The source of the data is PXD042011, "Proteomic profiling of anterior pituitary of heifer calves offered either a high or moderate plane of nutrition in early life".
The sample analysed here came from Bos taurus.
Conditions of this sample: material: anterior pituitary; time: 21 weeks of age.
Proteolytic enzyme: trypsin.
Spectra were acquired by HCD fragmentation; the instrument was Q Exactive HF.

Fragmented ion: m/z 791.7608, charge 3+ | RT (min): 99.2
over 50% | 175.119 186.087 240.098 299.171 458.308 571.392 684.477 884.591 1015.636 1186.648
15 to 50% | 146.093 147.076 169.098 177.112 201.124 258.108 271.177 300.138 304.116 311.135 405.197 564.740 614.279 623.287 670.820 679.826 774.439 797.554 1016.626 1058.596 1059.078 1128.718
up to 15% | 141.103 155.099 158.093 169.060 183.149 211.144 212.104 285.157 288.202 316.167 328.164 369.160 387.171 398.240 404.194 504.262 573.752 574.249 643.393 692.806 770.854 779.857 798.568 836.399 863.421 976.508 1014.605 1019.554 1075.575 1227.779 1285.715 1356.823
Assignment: EQAQQTH[Carbamidomethyl]HEVLMSLILGLLR (35%) / EQAQQTHH[Carbamidomethyl]EVLMSLILGLLR (35%) / something else (30%)
The fragments leave the site open.
Fragment matches, taking the likeliest candidate: 175.12: y1, 288.20: y2, 458.31: y4, 571.39: y5, 684.48: y6, 797.55: y7, 884.59: y8, 1015.64: y9, 1128.72: y10, 1227.78: y11, 1356.82: y12, 1058.60: y18^2, 258.11: b2, 573.75: b9^2, 623.29: b10^2, 679.83: b11^2, 158.09: y1-NH3, 271.18: y2-NH3, 240.10: b2-H2O, 311.14: b3-H2O, 564.74: b9-H2O^2, 614.28: b10-H2O^2, 670.82: b11-H2O^2, 779.86: b13-H2O^2, 836.40: b14-H2O^2, 201.12: SL internal, 574.25: b9^2 iso1